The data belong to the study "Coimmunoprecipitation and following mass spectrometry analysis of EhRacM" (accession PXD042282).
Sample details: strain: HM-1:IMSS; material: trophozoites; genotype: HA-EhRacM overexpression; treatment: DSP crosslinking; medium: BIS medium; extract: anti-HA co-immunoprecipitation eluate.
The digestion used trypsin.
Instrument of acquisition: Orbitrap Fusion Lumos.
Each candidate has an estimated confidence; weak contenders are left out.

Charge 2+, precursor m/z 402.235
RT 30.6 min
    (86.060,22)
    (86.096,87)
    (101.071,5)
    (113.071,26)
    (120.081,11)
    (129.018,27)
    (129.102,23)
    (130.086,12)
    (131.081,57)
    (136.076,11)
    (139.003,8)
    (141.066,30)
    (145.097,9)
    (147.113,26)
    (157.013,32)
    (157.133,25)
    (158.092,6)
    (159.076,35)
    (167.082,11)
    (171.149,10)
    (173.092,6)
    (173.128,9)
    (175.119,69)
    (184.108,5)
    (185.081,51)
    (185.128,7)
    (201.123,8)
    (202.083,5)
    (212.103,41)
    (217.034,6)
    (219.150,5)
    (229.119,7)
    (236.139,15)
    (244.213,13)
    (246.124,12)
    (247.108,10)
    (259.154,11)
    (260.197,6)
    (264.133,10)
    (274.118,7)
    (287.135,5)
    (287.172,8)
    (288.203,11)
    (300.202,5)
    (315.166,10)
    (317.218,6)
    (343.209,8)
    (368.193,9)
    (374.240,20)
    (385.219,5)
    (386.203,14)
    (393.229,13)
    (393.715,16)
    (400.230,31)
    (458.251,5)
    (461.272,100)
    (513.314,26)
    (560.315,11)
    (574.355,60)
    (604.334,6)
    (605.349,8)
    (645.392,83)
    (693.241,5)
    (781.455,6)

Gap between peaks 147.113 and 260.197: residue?
The two peaks differ by 113.084; this matches leucine or isoleucine (L/I), residue mass 113.084.

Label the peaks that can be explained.
147.113 = y1 +K, 260.197 = y2 +L, 317.218 = y3 +G, 374.240 = y4 +G, 461.272 = y5 +S, 574.355 = y6 +I, 645.392 = y7 +A, 159.076 = b2 +GT, 129.102 = y1-H2O, 130.086 = y1-NH3, 141.066 = b2-H2O, 212.103 = b3-H2O, 131.081 = a2, 393.229 = prec-H2O²⁺, 145.097 = int TA-CO, 157.133 = int AI-CO, 173.092 = int TA, 173.128 = int IS-CO, 185.128 = int AI, 201.123 = int IS, 202.083 = int SGG, 315.166 = int ISGG, 86.096 = Imm-L/I

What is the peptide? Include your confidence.
GTAISGGLK (secure)

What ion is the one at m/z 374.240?
Assignment for m/z 374.240: y4, i.e. the last 4 residues (GGLK), charge 1+.

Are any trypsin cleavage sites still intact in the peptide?
No missed sites.